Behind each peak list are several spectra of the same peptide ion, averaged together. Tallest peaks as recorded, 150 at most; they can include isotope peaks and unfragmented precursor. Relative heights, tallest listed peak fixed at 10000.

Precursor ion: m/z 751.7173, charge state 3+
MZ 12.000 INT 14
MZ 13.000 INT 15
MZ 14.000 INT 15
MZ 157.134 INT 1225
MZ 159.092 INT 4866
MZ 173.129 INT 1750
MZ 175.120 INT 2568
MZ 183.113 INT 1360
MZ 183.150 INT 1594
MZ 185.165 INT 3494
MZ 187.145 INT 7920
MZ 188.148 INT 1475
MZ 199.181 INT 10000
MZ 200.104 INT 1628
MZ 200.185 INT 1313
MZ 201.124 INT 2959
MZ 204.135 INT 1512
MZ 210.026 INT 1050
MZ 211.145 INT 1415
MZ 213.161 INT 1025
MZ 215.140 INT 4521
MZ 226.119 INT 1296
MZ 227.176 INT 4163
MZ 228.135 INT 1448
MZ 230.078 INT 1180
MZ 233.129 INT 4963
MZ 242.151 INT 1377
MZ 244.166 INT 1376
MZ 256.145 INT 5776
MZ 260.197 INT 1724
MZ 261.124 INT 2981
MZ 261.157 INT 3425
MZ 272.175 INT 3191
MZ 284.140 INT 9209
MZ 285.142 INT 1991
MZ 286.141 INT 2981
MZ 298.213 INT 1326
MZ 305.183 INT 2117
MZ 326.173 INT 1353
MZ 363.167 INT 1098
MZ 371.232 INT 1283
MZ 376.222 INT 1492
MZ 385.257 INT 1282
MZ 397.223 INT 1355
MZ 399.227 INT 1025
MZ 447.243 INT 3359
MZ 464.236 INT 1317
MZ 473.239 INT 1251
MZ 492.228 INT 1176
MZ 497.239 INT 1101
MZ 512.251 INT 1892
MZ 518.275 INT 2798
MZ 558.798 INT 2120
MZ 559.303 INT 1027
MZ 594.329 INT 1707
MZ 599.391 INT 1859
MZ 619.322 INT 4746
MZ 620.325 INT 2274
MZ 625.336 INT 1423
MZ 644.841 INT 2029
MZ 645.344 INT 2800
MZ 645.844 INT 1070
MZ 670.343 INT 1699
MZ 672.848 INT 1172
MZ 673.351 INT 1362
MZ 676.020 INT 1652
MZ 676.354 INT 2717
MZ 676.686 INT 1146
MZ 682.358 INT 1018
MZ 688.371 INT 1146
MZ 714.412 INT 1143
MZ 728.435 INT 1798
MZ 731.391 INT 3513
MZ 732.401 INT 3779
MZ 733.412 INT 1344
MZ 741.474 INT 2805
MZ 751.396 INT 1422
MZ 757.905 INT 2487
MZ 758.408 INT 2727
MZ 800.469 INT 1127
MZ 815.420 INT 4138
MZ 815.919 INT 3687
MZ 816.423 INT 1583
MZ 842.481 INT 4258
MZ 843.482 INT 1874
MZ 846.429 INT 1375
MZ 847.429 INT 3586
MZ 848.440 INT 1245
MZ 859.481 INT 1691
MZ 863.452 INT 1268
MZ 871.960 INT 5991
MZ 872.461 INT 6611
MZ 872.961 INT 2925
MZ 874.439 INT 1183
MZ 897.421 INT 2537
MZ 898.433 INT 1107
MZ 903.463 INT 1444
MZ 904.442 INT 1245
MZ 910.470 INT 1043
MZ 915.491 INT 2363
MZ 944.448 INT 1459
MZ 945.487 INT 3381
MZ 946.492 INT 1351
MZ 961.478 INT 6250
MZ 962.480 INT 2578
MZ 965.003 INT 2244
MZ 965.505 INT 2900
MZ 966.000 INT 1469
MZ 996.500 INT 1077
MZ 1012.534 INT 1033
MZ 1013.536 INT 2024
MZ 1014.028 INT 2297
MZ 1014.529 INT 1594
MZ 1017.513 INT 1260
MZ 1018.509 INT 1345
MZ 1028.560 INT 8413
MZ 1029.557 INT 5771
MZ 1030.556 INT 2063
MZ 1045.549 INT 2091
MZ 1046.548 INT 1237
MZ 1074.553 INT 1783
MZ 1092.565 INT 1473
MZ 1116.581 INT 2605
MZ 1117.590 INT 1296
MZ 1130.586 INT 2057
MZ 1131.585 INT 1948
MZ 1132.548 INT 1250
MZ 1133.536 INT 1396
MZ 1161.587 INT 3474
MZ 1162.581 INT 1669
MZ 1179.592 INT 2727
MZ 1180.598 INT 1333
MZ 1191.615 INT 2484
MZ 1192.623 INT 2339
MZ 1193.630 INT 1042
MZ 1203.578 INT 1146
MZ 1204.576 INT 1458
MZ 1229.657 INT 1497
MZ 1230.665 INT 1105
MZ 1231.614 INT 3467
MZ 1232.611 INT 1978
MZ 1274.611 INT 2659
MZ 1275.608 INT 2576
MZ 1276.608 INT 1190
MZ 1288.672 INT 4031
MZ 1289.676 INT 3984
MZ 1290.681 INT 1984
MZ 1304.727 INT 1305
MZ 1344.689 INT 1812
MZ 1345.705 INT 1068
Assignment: VGMGFKPLDFSINDITAWNK - 99%
PTMs: none | Molecular formula: C104H157N25O29S | Theoretical neutral mass: 2252.1300 Da | Protein match: Uncharacterized zinc-type alcohol dehydrogenase-like protein YdjL (ydjL, P77539) | Residues: 276-295 | Taxon: Escherichia coli | Order taken from the database: V1-F5, K6-D9, N19-K20
Fragment matches: {"159.09": "imm. W", "261.16": "y2", "326.17": "int. PLD", "447.24": "y3", "464.24": "b9-H2O^2", "473.24": "b9^2", "492.23": "b5", "518.28": "y4", "619.32": "y5", "620.33": "y5 13C", "673.35": "int. PLDFSI", "732.40": "y6", "733.41": "y6 13C", "847.43": "y7", "848.44": "y7 13C", "944.45": "y8-NH3", "945.49": "b9", "946.49": "b9 13C", "961.48": "y8", "962.48": "y8 13C", "1074.55": "y9", "1092.57": "b10", "1161.59": "y10", "1162.58": "y10 13C", "1179.59": "b11", "1180.60": "b11 13C"}

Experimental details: Species of origin: Escherichia coli. Fragmentation | HCD.